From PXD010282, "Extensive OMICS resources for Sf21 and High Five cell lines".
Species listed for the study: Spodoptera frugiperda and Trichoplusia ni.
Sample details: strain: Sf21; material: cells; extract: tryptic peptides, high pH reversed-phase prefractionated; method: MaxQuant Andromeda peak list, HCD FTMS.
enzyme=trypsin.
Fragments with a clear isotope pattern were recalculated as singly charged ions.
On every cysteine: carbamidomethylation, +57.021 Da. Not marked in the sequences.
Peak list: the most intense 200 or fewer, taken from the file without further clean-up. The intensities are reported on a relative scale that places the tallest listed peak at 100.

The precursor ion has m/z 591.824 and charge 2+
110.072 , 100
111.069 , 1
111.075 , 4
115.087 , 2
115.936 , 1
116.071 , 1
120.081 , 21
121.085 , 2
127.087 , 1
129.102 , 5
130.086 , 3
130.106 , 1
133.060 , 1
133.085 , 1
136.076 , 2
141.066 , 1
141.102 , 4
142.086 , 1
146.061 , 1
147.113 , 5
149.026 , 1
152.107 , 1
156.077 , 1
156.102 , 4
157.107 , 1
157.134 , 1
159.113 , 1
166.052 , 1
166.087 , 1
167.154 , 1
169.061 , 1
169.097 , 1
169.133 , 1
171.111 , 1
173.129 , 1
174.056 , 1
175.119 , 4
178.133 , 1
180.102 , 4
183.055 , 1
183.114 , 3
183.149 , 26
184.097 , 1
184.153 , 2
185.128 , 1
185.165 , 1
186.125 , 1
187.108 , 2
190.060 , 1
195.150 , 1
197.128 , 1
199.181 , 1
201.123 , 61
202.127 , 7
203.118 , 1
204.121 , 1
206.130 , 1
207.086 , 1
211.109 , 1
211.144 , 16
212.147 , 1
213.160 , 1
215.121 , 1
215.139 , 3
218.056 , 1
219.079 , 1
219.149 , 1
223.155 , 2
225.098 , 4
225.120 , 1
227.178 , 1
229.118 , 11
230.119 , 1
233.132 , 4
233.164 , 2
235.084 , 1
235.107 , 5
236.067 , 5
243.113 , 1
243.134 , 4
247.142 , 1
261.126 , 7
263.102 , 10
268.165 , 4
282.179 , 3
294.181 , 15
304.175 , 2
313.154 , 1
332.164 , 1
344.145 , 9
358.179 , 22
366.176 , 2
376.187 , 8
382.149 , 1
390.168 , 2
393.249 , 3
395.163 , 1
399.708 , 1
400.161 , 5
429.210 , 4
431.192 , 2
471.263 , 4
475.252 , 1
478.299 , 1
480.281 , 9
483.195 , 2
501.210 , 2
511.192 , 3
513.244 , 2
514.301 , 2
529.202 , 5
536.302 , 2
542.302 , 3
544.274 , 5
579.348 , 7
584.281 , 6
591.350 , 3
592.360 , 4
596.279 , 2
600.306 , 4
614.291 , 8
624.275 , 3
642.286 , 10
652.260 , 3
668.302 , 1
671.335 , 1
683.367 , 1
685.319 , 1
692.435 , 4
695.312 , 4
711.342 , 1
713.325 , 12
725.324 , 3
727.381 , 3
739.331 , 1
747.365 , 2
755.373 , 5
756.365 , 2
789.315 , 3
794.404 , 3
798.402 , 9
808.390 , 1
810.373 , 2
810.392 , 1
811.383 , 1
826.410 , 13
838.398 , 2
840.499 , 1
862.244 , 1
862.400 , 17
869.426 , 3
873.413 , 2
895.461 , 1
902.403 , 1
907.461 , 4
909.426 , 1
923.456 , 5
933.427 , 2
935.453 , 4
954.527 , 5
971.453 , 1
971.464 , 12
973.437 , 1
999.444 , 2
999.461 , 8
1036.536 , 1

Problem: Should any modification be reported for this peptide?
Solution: Nope.

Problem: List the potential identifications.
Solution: DIDFIVSVFK (confidence 99%)

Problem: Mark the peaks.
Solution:
| m/z | ion |
|---|---|
| 120.081 | imm. F |
| 121.085 | imm. F M+1 |
| 129.102 | y1-H2O |
| 130.086 | y1-NH3 |
| 130.106 | y1-H2O M+1 |
| 147.113 | y1 |
| 201.123 | a2 |
| 202.127 | a2 M+1 |
| 211.109 | b2-H2O |
| 229.118 | b2 |
| 230.119 | b2 M+1 |
| 294.181 | y2 |
| 344.145 | b3 |
| 376.187 | IDF internal |
| 393.249 | y3 |
| 475.252 | DFIV internal |
| 480.281 | y4 |
| 579.348 | y5 |
| 692.435 | y6 |
| 954.527 | y8 |
| 1036.536 | b9 |

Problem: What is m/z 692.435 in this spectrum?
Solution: The m/z 692.435 peak is y6, meaning the last 6 residues (IVSVFK), charge 1+.

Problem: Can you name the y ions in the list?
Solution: y1, y2, y3, y4, y5, y6 and y8.